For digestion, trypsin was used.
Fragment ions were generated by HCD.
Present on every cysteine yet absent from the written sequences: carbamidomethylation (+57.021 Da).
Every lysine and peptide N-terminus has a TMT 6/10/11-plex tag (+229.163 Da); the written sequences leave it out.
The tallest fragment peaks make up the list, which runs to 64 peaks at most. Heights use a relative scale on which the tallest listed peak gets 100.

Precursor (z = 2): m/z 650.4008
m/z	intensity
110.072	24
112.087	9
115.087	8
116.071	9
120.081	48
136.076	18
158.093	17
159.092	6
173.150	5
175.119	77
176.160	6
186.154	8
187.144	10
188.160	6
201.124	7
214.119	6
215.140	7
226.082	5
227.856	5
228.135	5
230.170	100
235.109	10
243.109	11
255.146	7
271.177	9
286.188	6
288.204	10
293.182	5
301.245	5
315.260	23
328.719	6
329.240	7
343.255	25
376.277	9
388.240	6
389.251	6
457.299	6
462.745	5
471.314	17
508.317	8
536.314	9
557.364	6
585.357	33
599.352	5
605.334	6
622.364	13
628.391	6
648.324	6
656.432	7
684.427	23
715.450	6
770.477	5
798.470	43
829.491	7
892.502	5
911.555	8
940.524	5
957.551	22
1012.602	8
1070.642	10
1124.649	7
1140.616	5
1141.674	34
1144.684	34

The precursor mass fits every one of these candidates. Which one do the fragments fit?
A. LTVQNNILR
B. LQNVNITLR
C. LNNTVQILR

Option B. Matching b and y ions: 5 for A, 13 for B and 6 for C.

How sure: confident
Fragment annotation:
* 112.09 = R-17 immonium
* 158.09 = y1-17
* 175.12 = y1
* 230.17 = tag ion
* 271.18 = y2-17
* 288.20 = y2
* 315.26 = a1
* 343.26 = b1
* 389.25 = y3
* 471.31 = b2
* 557.36 = a3
* 585.36 = b3
* 599.35 = y5-17
* 656.43 = a4
* 684.43 = b4
* 715.45 = y6
* 770.48 = a5
* 798.47 = b5
* 829.49 = y7
* 911.56 = b6
* 940.52 = y8-17
* 957.55 = y8
* 1012.60 = b7